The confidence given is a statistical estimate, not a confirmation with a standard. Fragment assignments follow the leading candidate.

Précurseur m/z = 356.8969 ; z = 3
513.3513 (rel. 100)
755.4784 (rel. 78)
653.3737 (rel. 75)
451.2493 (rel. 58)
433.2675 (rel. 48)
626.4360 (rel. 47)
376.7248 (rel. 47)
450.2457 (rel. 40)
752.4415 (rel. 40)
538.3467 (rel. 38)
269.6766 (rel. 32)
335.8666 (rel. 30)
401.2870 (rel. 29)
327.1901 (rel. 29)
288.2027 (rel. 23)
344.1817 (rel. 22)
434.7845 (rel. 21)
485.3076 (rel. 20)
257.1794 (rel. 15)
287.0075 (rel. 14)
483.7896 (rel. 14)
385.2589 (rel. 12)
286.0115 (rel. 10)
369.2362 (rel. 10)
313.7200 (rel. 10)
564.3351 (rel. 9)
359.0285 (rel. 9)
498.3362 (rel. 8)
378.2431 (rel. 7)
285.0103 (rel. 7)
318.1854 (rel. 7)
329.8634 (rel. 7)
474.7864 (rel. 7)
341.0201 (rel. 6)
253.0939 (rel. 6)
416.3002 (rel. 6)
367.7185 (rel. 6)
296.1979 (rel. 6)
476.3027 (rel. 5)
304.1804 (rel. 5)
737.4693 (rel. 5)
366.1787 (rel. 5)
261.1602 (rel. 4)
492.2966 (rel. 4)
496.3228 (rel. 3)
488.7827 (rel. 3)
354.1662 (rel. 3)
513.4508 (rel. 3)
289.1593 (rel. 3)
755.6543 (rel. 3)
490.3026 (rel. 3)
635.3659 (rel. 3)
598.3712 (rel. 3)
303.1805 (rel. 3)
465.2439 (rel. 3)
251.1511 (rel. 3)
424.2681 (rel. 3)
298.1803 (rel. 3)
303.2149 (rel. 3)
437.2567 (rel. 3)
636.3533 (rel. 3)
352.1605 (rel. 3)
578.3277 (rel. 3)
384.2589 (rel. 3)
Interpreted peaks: 303.2149 is y2 +RK | 416.3002 is y3 +L | 513.3513 is y4 +P | 257.1794 is y4++ | 626.4360 is y5 +L | 313.7200 is y5++ | 755.4784 is y6 +E | 378.2431 is y6++ | 434.7845 is y7++ +L | 485.3076 is y8++ +T | 496.3228 is y4-NH3 | 737.4693 is y6-H2O | 369.2362 is y6-H2O++ | 476.3027 is y8-H2O++ | 296.1979 is b3-H2O | 344.1817 is TLE internal
Sequence: VTLELPLRK
Reliability: 0.99
Error: -1.3 ppm
Share of listed intensity explained: 34%
Cleavages seen: 7 of 8
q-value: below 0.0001
Organism: Myxococcus xanthus
Measured neutral mass: 1067.669 Da
Stretches of unproven order: R8-K9

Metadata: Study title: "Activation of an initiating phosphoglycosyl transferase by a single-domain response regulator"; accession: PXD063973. The biological source of the sample is Myxococcus xanthus DK 1622. Experimental condition: strain: DK1622 background; material: cells. The protease used was trypsin. The measurements used Orbitrap Exploris 480 as the mass spectrometer and HCD for fragmentation.